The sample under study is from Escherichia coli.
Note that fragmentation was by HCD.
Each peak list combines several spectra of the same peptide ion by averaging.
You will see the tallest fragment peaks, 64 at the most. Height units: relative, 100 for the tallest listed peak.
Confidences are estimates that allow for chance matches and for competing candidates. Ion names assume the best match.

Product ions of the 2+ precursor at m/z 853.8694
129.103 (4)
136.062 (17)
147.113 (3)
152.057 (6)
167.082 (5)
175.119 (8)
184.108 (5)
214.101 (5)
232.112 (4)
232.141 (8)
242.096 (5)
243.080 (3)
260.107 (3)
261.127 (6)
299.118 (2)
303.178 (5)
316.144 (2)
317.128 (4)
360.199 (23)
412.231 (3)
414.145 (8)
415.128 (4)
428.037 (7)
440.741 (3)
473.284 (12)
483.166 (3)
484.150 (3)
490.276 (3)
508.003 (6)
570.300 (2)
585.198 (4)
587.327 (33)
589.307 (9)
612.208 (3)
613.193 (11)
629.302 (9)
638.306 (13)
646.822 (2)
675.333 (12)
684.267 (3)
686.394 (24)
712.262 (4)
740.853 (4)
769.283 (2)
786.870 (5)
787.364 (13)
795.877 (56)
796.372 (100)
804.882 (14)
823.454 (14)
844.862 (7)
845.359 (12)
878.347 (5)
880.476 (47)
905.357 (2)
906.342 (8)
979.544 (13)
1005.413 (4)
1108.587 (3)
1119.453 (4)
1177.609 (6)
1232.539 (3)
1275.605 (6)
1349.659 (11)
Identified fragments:
| m/z | ion |
|---|---|
| 175.119 | y1 +R |
| 232.141 | y2 +G |
| 303.178 | y3 +A |
| 360.199 | y4 +G |
| 473.284 | y5 +L |
| 587.327 | y6 +N |
| 686.394 | y7 +V |
| 823.454 | y8 +H |
| 412.231 | y8^2+ |
| 880.476 | y9 +G |
| 440.741 | y9^2+ |
| 979.544 | y10 +V |
| 490.276 | y10^2+ |
| 1108.587 | y11 +E |
| 260.107 | b2 +QM |
| 317.128 | b3 +G |
| 570.300 | y6-NH3 |
| 1177.609 | y12-H3PO4 |
| 589.307 | y12-H3PO4^2+ |
| 646.822 | y13-H3PO4^2+ |
| 1349.659 | y14-H3PO4 |
| 675.333 | y14-H3PO4^2+ |
| 740.853 | y15-H3PO4^2+ |
| 242.096 | b2-H2O |
| 243.080 | b2-NH3 |
| 299.118 | b3-H2O |
| 414.145 | b4-H2O |
| 415.128 | b4-NH3 |
| 232.112 | a2 |
| 804.882 | prec-H3PO4^2+ |
| 844.862 | prec-H2O^2+ |
| 845.359 | prec-NH3^2+ |
Rank 1: QMGN(deam)S(ph)EVGHVNLGAGR, firm
Modifications: deamidation on N4 and phosphorylation on S5
Chemical formula: C65H108N23O27PS
Calculated monoisotopic mass: 1705.7243 Da
Matched intensity: 49%
Protein's organism: Escherichia coli
Order taken from the database: Q1-M2, N4-S5